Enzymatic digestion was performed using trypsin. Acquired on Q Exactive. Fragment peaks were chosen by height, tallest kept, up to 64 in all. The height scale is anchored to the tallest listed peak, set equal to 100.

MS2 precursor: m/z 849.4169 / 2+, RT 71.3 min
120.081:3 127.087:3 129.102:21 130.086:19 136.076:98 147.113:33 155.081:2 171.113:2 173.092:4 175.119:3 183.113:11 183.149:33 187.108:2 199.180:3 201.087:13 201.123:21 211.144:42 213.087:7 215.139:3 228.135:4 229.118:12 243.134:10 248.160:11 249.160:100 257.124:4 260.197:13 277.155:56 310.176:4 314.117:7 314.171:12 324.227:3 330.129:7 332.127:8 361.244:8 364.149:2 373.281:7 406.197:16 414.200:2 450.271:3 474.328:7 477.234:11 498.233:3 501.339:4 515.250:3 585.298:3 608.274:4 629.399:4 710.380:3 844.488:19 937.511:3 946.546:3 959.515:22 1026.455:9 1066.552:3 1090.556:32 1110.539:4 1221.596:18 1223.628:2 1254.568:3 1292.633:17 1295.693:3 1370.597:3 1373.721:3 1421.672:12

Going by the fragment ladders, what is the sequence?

Precursor neutral mass is 1696.819 Da (m/z 849.4169, charge state 2+).

Start at 19.018 (water plus a proton) and follow the y series from the C-terminus:
y1 147.113: +128.095 = K
y2 260.197: +113.084 = L/I
y3 373.281: +113.084 = L/I
y4 501.339: +128.058 = Q
y5 629.399: +128.060 = Q
y7 844.488: +215.089 = a gap that fits N + T, or Q + S (order open)
y8 959.515: +115.027 = D
y9 1090.556: +131.041 = M
y10 1221.596: +131.040 = M
y11 1292.633: +71.037 = A
y12 1421.672: +129.039 = E
Gap from the last y ion to MH+: 276.15 = a gap that fits L/I + Y (order open)

The b ions, taken from the N-terminus, build up from a proton (1.007):
b2 277.155: +276.148 = a gap that fits L/I + Y (order open)
b3 406.197: +129.042 = E
b4 477.234: +71.037 = A
b5 608.274: +131.040 = M

Combined: (276.148 Da)EAMMD(215.089 Da)QQLLK. These steps give only the mass of each gap. Leu and Ile weigh the same, so both are written L.

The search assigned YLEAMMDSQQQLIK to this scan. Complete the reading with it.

YL weighs 276.147, for the gap of 276.148.
SQ weighs 215.091, for the gap of 215.089.
Its calculated mass is 1696.816 Da, and the precursor gives 1696.819.

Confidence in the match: 0.99
Peak assignments:
129.10  y1-H2O
130.09  y1-NH3
136.08  Y immonium
147.11  y1
173.09  int(EA-CO)
201.09  int(EA)
215.14  int(LE-CO)
243.13  int(LE)
249.16  a2
257.12  int(QQ)
260.20  y2
277.16  b2
314.12  int(EAM-H2O)
314.17  int(LEA)
332.13  int(EAM)
373.28  y3
406.20  b3
477.23  b4
501.34  y4
608.27  b5
629.40  y5
844.49  y7
959.52  y8
1090.56  y9
1221.60  y10
1292.63  y11
1421.67  y12